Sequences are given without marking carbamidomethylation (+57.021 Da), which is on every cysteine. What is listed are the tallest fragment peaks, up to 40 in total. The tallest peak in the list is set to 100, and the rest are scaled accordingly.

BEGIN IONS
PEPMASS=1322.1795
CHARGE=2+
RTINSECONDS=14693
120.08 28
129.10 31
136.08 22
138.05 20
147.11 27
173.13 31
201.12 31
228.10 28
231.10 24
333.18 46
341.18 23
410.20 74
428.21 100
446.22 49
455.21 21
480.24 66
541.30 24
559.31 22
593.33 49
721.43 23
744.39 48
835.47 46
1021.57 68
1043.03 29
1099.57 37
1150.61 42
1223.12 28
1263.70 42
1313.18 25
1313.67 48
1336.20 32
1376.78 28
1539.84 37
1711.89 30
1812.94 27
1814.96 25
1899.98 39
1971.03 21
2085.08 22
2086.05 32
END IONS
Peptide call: SLSSAINASTGN(deam)YLLESVNKLFGEK, 99%
Modified residues: deamidation on N12; Theoretical neutral mass: 2642.3439 Da; Precursor error: +0.2 ppm; Intensity explained: 79%; Backbone bonds with an ion: 18 of 24; Neutral mass: 2642.344 Da; Order taken from the database: S1-L2, S3-A5, G11-N12, S17-V18, G23-E24
Assigned peaks:
120.08,imm F
129.10,y1-H2O
136.08,imm Y
147.11,y1
173.13,a2
201.12,b2
333.18,y3
428.21,b5-H2O
446.22,b5
480.24,y4
541.30,b6-H2O
559.31,b6
593.33,y5
721.43,y6
744.39,b8
835.47,y7
1021.57,y9
1043.03,y19^2
1099.57,y20^2
1150.61,y10
1263.70,y11
1313.18,prec-H2O^2
1313.67,prec-NH3^2
1376.78,y12
1539.84,y13
1711.89,y15
1812.94,y16
1899.98,y17
1971.03,y18
2085.08,y19

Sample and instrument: The sample was obtained from Homo sapiens. Recorded for this sample: material: cell line; strain: OVCA433. Proteins were subjected to digestion with trypsin. Fragmentation | HCD.